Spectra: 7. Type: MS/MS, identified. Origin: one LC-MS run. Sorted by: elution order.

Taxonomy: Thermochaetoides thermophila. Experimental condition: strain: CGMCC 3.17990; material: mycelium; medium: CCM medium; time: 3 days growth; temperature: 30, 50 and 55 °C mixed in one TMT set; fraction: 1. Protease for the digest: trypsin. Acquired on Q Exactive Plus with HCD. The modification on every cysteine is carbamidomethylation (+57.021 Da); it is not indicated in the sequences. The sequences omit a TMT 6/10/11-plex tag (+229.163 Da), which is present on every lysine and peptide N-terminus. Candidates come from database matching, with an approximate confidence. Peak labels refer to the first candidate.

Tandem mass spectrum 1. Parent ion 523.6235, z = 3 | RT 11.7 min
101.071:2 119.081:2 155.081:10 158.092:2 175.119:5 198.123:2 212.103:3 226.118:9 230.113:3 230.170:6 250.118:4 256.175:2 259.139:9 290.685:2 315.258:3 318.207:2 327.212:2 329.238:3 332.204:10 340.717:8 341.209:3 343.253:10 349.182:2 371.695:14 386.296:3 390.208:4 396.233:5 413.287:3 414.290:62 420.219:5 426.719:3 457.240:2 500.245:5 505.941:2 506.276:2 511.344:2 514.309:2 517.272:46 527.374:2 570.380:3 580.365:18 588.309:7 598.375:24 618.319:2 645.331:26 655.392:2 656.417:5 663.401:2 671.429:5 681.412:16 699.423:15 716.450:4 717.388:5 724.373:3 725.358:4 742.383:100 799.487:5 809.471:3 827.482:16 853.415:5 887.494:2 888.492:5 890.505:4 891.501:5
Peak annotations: 101.071 [imm(Q)] | 155.081 [int(PG)] | 158.092 [y1-17] | 175.119 [y1] | 198.123 [int(QP-28)] | 212.103 [int(TQ-18)] | 226.118 [int(QP)] | 230.113 [int(TQ)] | 230.170 [tag ion] | 259.139 [y5(2+)] | 315.258 [a1] | 343.253 [b1] | 349.182 [y3] | 371.695 [y8(2+)] | 386.296 [a2] | 414.290 [b2] | 420.219 [y4] | 426.719 [y9-18(2+)] | 500.245 [y5-17] | 511.344 [b3] | 517.272 [y5] | 570.380 [a4] | 580.365 [b4-18] | 588.309 [y6] | 598.375 [b4] | 645.331 [y7] | 671.429 [a5] | 681.412 [b5-18] | 699.423 [b5] | 724.373 [y8-18] | 725.358 [y8-17] | 742.383 [y8] | 799.487 [a6] | 809.471 [b6-18] | 827.482 [b6] | 853.415 [y9-17]
Peptide: LAPSTQPGAPASSR
Match confidence: 99%
Alternative assignments: none

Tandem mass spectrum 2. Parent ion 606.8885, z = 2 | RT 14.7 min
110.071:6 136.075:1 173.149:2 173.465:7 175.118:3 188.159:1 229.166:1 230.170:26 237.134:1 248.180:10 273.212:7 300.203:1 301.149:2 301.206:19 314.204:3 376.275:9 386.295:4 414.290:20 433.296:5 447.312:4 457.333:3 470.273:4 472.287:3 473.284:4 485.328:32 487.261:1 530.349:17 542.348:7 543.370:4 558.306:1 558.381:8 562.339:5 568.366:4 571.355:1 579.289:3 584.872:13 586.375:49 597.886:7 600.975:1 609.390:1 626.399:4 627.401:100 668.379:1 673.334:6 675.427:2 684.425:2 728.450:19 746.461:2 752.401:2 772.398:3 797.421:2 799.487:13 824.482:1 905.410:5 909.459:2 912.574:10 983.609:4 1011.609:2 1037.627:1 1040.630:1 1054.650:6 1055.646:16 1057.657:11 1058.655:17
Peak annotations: 230.170 [tag ion] | 273.212 [a1] | 301.206 [b1] | 314.204 [y4(2+)] | 376.275 [y1] | 386.295 [a2] | 414.290 [b2] | 433.296 [y2] | 457.333 [a3] | 485.328 [b3] | 530.349 [y3] | 558.381 [a4] | 568.366 [b4-18] | 586.375 [b4] | 597.886 [precursor-18(2+)] | 609.390 [y4-18] | 627.401 [y4] | 728.450 [y5] | 799.487 [y6] | 912.574 [y7]
Peptide: ALATPPGK
Match confidence: 99%
Alternative assignments: none

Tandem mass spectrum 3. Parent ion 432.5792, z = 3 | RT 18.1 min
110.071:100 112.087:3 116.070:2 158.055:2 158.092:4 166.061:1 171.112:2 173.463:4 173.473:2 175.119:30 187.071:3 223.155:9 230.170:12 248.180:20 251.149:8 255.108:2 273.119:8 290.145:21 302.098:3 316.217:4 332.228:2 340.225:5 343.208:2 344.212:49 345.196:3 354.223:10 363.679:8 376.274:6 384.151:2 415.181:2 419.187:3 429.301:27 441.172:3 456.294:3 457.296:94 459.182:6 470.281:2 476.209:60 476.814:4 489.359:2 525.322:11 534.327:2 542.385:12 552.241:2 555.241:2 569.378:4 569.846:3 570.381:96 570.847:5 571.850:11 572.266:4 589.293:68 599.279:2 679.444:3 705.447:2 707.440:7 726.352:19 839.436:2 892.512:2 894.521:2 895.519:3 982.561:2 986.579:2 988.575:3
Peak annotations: 110.071 [imm(H)] | 112.087 [imm(R-17)] | 158.092 [y1-17] | 171.112 [int(LG)] | 175.119 [y1] | 187.071 [int(GE)] | 223.155 [int(LH-28)] | 230.170 [tag ion] | 251.149 [int(LH)] | 273.119 [y2-17] | 290.145 [y2] | 302.098 [int(GED)] | 316.217 [a1] | 344.212 [b1] | 354.223 [b4(2+)] | 363.679 [y6(2+)] | 415.181 [int(LGED)] | 419.187 [y3] | 429.301 [a2] | 457.296 [b2] | 459.182 [y4-17] | 476.209 [y4] | 542.385 [a3] | 570.381 [b3] | 572.266 [y5-17] | 589.293 [y5] | 679.444 [a4] | 707.440 [b4] | 726.352 [y6] | 839.436 [y7] | 988.575 [b7-18]
Peptide: NLLHLGEDR
Match confidence: 99%
Alternative assignments: none

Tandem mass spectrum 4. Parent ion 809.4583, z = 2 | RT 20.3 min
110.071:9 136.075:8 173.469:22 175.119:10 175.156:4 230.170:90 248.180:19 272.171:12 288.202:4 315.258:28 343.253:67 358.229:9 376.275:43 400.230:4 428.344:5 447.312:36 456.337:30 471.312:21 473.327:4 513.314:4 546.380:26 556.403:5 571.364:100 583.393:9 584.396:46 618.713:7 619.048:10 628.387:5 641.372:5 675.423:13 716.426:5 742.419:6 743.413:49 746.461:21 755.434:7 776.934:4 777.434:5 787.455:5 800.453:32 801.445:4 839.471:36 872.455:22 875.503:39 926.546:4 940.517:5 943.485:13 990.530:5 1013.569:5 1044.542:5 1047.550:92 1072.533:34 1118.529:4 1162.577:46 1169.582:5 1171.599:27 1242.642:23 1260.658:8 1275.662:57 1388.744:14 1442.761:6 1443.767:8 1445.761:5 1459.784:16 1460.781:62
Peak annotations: 230.170 [tag ion] | 315.258 [a1] | 343.253 [b1] | 376.275 [y1] | 428.344 [a2] | 447.312 [y2] | 456.337 [b2] | 546.380 [y3] | 571.364 [b3] | 628.387 [b4] | 675.423 [y4] | 743.413 [b5] | 746.461 [y5] | 800.453 [precursor-18(2+)] | 872.455 [b6] | 875.503 [y6] | 943.485 [b7] | 990.530 [y7] | 1044.542 [a8] | 1047.550 [y8] | 1072.533 [b8] | 1162.577 [y9] | 1171.599 [b9] | 1242.642 [b10] | 1275.662 [y10]
Peptide: IIDGDEAEVAK
Match confidence: 99%
Alternative assignments: none

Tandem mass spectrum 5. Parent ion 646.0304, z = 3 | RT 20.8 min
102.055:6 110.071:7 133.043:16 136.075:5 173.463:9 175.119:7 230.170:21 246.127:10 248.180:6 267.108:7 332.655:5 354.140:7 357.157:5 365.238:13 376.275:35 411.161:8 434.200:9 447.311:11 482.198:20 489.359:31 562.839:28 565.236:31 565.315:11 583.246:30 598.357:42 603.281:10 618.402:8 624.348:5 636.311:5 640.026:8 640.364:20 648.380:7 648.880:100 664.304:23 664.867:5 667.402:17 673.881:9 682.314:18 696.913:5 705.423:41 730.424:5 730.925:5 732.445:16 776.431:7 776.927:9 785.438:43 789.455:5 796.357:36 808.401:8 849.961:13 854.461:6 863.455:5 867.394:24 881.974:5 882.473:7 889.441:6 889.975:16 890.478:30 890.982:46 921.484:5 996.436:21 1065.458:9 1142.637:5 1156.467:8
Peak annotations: 102.055 [imm(E)] | 175.119 [y1] | 230.170 [tag ion] | 603.281 [b3] | 624.348 [b7(2+)] | 640.026 [precursor-18(3+)] | 667.402 [y10(2+)] | 673.881 [b8(2+)] | 730.424 [b9(2+)] | 730.925 [b9(2+) iso1] | 776.431 [y7] | 863.455 [y8] | 1142.637 [b6-18]
Peptide: EEDKLSSVLSNTR
Match confidence: 90%
Alternative assignments: none

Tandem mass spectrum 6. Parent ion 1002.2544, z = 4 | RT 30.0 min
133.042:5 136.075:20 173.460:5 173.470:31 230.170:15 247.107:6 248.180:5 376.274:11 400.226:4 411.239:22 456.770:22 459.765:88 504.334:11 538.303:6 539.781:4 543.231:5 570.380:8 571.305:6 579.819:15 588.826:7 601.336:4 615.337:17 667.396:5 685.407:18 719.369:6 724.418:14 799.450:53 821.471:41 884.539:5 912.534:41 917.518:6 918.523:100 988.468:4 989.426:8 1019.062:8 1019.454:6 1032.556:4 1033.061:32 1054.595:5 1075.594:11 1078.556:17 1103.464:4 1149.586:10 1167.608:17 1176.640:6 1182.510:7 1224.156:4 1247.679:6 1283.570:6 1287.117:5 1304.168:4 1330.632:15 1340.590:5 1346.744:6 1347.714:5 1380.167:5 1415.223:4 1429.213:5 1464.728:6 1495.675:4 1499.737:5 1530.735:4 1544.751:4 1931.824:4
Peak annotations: 133.042 [imm(C(cam))] | 136.075 [imm(Y)] | 230.170 [tag ion] | 376.274 [y1] | 411.239 [y5(2+)] | 459.765 [y6(2+)] | 504.334 [y2] | 539.781 [y7(2+)] | 570.380 [b4] | 667.396 [y3] | 685.407 [b5] | 724.418 [y4] | 799.450 [b6] | 821.471 [y5] | 884.539 [a7] | 912.534 [b7] | 918.523 [y6] | 1033.061 [b16(2+)] | 1075.594 [b8] | 1078.556 [y7] | 1149.586 [y8] | 1167.608 [b19(2+)] | 1176.640 [b9] | 1224.156 [b20(2+)] | 1247.679 [b10] | 1287.117 [y19(2+)] | 1304.168 [b21(2+)] | 1330.632 [y20(2+)] | 1346.744 [b11] | 1380.167 [y21(2+)] | 1429.213 [b23(2+)] | 1464.728 [b24(2+)] | 1544.751 [b25(2+)]
Peptide: GVALDNIYTAVSGGCKPGDLCSYACPPGYQK
Match confidence: 99%
Alternative assignments: none

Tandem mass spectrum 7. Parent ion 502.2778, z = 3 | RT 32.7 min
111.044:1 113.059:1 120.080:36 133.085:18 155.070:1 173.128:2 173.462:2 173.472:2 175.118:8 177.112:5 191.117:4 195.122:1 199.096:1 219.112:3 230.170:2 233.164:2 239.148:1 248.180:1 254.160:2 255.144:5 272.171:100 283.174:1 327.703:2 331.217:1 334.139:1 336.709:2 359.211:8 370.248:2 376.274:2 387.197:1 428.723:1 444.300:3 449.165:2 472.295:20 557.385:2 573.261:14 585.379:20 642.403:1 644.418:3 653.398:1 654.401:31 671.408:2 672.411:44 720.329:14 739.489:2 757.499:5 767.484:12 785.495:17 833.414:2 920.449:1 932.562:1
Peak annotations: 120.080 [imm(F)] | 175.118 [y1] | 191.117 [int(FA-28)] | 219.112 [int(FA)] | 230.170 [tag ion] | 254.160 [y2-18] | 255.144 [y2-17] | 272.171 [y2] | 331.217 [a1] | 334.139 [int(FAD)] | 359.211 [b1] | 387.197 [y3] | 444.300 [a2] | 449.165 [int(FADD)] | 472.295 [b2] | 557.385 [a3] | 573.261 [y5] | 585.379 [b3] | 644.418 [a4] | 654.401 [b4-18] | 672.411 [b4] | 720.329 [y6] | 757.499 [a5] | 767.484 [b5-18] | 785.495 [b5] | 833.414 [y7] | 920.449 [y8] | 932.562 [b6]
Peptide: EILSLFADDPR
Match confidence: 99%
Alternative assignments: none